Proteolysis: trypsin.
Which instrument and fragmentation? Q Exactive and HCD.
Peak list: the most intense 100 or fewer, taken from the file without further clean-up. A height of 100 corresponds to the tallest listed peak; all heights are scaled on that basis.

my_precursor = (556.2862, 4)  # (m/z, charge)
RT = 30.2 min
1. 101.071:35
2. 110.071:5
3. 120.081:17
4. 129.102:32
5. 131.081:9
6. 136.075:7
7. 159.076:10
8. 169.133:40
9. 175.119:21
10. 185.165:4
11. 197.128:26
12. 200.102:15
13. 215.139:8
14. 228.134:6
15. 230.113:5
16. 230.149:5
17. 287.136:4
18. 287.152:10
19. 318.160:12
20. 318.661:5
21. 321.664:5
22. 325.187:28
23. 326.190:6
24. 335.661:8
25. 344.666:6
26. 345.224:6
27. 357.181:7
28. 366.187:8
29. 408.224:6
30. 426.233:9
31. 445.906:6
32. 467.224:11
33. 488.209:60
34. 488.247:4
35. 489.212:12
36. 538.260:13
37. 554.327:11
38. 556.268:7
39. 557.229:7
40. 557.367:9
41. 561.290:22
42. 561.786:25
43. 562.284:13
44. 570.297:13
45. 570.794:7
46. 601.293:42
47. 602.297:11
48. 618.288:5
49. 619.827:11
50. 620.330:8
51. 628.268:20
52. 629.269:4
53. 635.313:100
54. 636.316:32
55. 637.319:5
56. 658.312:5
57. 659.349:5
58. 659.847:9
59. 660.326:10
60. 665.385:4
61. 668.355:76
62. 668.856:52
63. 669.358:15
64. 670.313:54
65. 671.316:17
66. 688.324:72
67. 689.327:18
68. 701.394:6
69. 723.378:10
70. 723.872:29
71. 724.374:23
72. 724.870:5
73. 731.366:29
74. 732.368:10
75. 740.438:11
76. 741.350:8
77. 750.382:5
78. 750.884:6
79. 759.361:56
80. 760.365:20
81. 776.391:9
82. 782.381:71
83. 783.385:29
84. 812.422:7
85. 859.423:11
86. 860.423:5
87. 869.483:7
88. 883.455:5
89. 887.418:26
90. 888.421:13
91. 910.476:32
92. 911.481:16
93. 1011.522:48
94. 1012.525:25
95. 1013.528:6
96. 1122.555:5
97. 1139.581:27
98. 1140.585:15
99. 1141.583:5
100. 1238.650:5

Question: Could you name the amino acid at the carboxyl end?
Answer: Arginine, i.e. R.

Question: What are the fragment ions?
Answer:
- y1, 175.119
- y3, 467.224
- y4, 538.260
- y5, 635.313
- y5²⁺, 318.160
- y6, 782.381
- y7, 910.476
- y8, 1011.522
- y9, 1139.581
- y9²⁺, 570.297
- y10, 1238.650
- y10²⁺, 619.827
- y11²⁺, 668.355
- y11³⁺, 445.906
- y17³⁺, 660.326
- b4, 488.209
- b5, 601.293
- b6, 688.324
- b6²⁺, 344.666
- b7, 759.361
- b8, 887.418
- y2-NH3, 287.136
- y5-NH3, 618.288
- y9-NH3, 1122.555
- y9-H2O²⁺, 561.290
- y9-NH3²⁺, 561.786
- y11-H2O²⁺, 659.349
- y11-NH3²⁺, 659.847
- y12-H2O²⁺, 723.378
- y12-NH3²⁺, 723.872
- b6-H2O, 670.313
- b6-H2O²⁺, 335.661
- b7-H2O, 741.350
- a7, 731.366
- a8, 859.423
- SA-CO internal, 131.081
- SA internal, 159.076
- PV-CO internal, 169.133
- PV internal, 197.128
- AQ internal, 200.102
- VQ internal, 228.134
- QT internal, 230.113
- TK internal, 230.149
- QPV internal, 325.187
- PVQT internal, 426.233
- PVQTK internal, 554.327
- PVQTKF internal, 701.394
- imm Q, 101.071
- imm F, 120.081
- imm Y, 136.075
- y5²⁺ iso1, 318.661
- QPV internal iso1, 326.190
- b4 iso1, 489.212
- y9-NH3²⁺ iso1, 562.284
- y9²⁺ iso1, 570.794
- b5 iso1, 602.297
- y10²⁺ iso1, 620.330
- y5 iso1, 636.316
- y5 iso2, 637.319
- y11²⁺ iso1, 668.856
- y11²⁺ iso2, 669.358
- b6-H2O iso1, 671.316
- b6 iso1, 689.327
- y12-NH3²⁺ iso1, 724.374
- y12-NH3²⁺ iso2, 724.870
- a7 iso1, 732.368
- b7 iso1, 760.365
- y6 iso1, 783.385
- a8 iso1, 860.423
- b8 iso1, 888.421
- y7 iso1, 911.481
- y8 iso1, 1012.525
- y8 iso2, 1013.528
- y9 iso1, 1140.585
- y9 iso2, 1141.583

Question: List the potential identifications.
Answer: SREDLSAQPVQTKFPAYER [confident, 99%]

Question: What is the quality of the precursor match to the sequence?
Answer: m/z calculated: 556.2855. Resulting error: +1.3 ppm.